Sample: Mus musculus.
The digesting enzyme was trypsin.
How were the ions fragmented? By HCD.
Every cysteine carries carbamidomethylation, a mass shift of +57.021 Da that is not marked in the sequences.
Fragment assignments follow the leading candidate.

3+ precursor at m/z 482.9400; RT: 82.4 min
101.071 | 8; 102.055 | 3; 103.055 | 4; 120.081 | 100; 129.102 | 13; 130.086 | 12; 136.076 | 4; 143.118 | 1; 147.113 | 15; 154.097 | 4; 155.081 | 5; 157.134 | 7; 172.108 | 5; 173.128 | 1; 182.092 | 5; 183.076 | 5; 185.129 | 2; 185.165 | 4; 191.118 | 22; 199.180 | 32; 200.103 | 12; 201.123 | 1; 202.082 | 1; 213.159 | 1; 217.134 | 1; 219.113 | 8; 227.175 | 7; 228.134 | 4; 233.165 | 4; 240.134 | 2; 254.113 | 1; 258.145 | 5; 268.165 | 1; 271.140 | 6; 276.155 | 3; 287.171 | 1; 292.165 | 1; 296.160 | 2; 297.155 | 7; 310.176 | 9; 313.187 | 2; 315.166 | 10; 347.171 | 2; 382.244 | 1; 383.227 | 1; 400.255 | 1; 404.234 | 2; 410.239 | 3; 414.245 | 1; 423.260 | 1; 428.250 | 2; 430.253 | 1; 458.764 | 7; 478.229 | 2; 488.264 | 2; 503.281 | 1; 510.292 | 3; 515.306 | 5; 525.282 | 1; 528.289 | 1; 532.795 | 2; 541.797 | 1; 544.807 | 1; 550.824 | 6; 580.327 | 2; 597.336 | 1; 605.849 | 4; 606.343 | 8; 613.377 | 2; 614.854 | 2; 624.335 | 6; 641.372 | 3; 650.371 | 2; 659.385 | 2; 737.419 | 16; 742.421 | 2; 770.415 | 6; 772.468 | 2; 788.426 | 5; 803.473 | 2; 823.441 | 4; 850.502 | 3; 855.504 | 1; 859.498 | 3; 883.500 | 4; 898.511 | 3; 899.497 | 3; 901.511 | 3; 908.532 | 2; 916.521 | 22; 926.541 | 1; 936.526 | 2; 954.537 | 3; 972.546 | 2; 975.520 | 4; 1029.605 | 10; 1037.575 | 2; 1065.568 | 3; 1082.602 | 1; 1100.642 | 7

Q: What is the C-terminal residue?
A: It is lysine (K).

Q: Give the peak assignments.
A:
mz,ion
101.071,imm. Q
102.055,imm. E
120.081,imm. F
129.102,y1-H2O
130.086,y1-NH3
147.113,y1
157.134,internal AL-CO
172.108,internal AQ-CO
173.128,internal SL-CO
185.129,internal AL
191.118,a2
200.103,internal AQ
201.123,internal SL
219.113,b2
228.134,internal NL
258.145,y2-H2O
271.140,internal AQA
276.155,y2
313.187,internal QAL
347.171,b3
410.239,y11^3
414.245,internal GSLR
430.253,y7^2
458.764,y8^2
503.281,y4
515.306,y9^2
550.824,y10^2
605.849,y11-H2O^2
606.343,y11-NH3^2
614.854,y11^2
641.372,y5-H2O
650.371,y12^2
659.385,y5
770.415,b8-H2O
772.468,y6
788.426,b8
859.498,y7
898.511,y8-H2O
899.497,y8-NH3
916.521,y8
1029.605,y9
1100.642,y10

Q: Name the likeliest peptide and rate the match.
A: FAQALGSLRNLEK
Probability: 0.99
Another precursor seems to contribute: LIINSLYK, charge 2, m/z 482.30; its peaks: b2 227.175, y2 310.176, y3 423.260, y4 510.292, y5 624.335, y6 737.419, y7 850.502